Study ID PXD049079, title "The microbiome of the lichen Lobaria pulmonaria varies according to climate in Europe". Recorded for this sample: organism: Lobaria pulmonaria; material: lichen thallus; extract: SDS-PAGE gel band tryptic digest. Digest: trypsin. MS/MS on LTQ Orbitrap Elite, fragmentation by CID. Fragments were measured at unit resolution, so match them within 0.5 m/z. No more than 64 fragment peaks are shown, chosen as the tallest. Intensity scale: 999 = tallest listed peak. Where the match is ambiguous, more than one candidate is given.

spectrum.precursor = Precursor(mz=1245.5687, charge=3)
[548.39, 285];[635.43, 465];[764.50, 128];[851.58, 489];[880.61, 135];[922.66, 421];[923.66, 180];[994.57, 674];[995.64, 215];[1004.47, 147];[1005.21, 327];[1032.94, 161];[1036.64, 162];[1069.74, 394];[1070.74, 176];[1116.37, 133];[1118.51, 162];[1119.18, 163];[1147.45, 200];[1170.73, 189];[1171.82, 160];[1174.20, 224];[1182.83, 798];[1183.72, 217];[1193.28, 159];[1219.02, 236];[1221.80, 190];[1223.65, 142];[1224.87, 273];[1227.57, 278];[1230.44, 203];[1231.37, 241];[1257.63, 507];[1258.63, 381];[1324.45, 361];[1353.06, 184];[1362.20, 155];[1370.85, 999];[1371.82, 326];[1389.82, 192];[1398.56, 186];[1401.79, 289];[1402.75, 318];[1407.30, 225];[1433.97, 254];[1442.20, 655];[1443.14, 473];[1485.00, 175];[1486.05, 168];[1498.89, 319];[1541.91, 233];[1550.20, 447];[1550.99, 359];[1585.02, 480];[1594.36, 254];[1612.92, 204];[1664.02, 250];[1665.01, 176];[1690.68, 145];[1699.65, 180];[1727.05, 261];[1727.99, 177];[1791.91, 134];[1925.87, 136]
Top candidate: HSHYAAVNNPYFFDQTDGGN[+0.9840]GALSTFASESPIYR
Confidence in the match: more likely than not
Measured neutral mass: 3733.684 Da
Annotation:
548.39	y4
635.43	y5
764.50	y6
851.58	y7
922.66	y8
1069.74	y9
1170.73	y10
1257.63	y11
1370.85	y12
1498.89	y14
1036.64	y20²⁺
880.61	b8
994.57	b9
1401.79	b12
1664.02	b14
1791.91	b15
1004.47	b17²⁺
1032.94	b18²⁺
1119.18	b20²⁺
1147.45	b21²⁺
1407.30	b26²⁺
1594.36	b30²⁺
1699.65	b32²⁺
1174.20	b22-H2O²⁺
1433.97	b27-H2O²⁺
1541.91	b29-H2O²⁺
1690.68	b32-H2O²⁺
923.66	y8 13C
995.64	b9 13C
1070.74	y9 13C
1171.82	y10 13C
1258.63	y11 13C
1371.82	y12 13C
1402.75	b12 13C
1665.01	b14 13C